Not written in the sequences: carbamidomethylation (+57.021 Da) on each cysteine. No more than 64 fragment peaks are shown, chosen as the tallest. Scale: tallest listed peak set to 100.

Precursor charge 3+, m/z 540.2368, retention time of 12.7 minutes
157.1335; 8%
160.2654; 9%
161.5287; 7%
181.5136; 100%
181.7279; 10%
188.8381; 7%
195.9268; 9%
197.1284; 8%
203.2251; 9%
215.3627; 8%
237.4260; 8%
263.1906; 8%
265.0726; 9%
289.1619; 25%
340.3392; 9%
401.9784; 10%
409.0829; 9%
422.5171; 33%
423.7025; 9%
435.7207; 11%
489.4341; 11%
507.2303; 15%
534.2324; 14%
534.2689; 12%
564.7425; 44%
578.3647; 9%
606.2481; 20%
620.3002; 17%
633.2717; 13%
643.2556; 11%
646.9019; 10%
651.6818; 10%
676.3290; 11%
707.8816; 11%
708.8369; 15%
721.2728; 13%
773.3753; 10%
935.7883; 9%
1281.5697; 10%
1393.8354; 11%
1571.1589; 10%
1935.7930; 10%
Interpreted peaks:
289.1619	y(3) +GGR
606.2481	y(6) +SDD
721.2728	y(7) +D
564.7425	y(11)(2+)
633.2717	y(12)(2+) +H
422.5171	y(12)(3+)
507.2303	b(9)(2+)
197.1284	a(2)
534.2324	prec-18(3+)
Putative IDs:
* [-17.0265]-QLEHGRGHDSDDGGR | 90%
Calculated mass: 1617.6880 Da | Error: +0.3 ppm | Intensity explained: 31% | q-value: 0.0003 | From protein: Uncharacterized protein (CHLRE_16g679700v5, A0A2K3CV68) | Observed mass: 1617.689 Da | Order not shown by the fragments: Q1-E3, G5-H8, S10-D12, G13-R15

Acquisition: Organism: Chlamydomonas reinhardtii. Recorded for this sample: strain: CC-4422 (dhc1b-3, mt+); genotype: dhc1b-3 temperature-sensitive dynein-2 heavy chain mutant; material: cilia; treatment: 34 °C for 10 hours, in situ DSSO cross-linking; medium: Tris-acetate-phosphate (TAP); extract: DSSO cross-linked peptides, size exclusion chromatography fraction; fraction: SEC B12. enzyme=trypsin. Mass spectrometer: Orbitrap Eclipse.